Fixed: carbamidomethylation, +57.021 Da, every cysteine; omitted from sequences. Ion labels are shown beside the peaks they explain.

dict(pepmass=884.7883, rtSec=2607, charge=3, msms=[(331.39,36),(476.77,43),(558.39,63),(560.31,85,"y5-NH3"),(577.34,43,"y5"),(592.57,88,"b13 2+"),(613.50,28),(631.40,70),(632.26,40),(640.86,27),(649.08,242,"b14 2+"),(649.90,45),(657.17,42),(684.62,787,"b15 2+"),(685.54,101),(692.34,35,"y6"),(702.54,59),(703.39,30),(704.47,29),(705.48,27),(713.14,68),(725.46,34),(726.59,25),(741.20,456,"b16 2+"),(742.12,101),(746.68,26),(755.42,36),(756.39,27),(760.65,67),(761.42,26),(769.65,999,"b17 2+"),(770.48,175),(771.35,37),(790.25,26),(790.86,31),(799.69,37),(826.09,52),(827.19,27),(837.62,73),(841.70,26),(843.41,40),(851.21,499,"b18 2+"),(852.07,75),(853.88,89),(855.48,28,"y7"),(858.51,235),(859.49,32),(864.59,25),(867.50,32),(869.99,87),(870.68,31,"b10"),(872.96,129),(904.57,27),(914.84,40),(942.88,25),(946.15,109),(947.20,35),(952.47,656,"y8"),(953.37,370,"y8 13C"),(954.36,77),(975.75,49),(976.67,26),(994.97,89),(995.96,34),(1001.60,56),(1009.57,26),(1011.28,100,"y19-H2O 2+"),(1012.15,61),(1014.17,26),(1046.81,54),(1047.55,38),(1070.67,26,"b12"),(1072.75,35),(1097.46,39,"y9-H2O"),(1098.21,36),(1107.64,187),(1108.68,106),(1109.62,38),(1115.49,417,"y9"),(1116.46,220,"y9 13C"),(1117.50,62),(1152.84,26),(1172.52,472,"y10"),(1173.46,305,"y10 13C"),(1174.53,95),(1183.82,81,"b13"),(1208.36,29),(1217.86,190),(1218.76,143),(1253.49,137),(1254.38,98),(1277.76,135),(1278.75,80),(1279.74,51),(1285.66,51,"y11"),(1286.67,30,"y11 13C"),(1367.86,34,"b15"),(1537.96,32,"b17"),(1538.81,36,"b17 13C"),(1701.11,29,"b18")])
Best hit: TTGLGLANAASLILALGYPYDSDEAR
Estimated confidence: probable, 90%
Mass error: -0.4 ppm | Share of listed intensity explained: 58% | Cleavages seen: 11 of 25 | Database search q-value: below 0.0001 | Neutral mass: 2651.343 Da

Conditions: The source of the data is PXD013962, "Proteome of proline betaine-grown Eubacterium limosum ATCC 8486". Sample source (organism): Eubacterium limosum. The protease used was trypsin. Instrument: Orbitrap Fusion. Fragment masses are of low resolution, good to about 0.5 m/z.